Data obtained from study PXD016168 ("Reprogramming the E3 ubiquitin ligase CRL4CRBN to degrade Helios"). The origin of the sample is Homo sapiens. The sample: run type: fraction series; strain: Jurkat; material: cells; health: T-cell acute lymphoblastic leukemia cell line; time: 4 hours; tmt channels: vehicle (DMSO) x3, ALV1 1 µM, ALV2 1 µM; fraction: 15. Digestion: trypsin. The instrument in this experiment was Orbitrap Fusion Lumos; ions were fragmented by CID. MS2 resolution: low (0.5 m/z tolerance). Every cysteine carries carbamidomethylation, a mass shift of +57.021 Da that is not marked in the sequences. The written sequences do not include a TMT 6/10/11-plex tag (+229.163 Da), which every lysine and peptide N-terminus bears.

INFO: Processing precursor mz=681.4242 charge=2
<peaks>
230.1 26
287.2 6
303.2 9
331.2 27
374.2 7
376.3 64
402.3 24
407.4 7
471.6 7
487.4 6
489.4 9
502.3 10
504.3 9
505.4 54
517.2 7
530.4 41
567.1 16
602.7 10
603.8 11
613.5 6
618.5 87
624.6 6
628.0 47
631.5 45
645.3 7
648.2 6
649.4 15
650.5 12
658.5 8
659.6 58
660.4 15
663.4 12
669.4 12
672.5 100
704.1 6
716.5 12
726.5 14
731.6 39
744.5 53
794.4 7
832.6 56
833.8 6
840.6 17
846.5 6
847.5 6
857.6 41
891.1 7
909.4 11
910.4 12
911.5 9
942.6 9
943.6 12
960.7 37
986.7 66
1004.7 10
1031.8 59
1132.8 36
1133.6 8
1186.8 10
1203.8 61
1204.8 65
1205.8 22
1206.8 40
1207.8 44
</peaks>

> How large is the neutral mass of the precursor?
1360.834 Da, i.e. (m/z − 1.00728) × 2.

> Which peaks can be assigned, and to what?
376.3  y1
505.4  y2
618.5  y3
731.6  y4
832.6  y5
960.7  y6
1031.8  y7
331.2  b1
402.3  b2
530.4  b3
631.5  b4
744.5  b5
857.6  b6
986.7  b7
487.4  y2-H2O
942.6  y6-H2O
943.6  y6-NH3
613.5  b4-H2O
726.5  b5-H2O
840.6  b6-NH3
303.2  a1
374.2  a2
502.3  a3
716.5  a5
672.5  parent-H2O 2+

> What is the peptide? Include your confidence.
TAQTILEK
Confidence: almost certain, 99%

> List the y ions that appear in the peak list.
y1, y2, y3, y4, y5, y6 and y7.

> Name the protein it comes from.
Ribonuclease H2 subunit A (RNASEH2A, O75792), residues 240 to 247.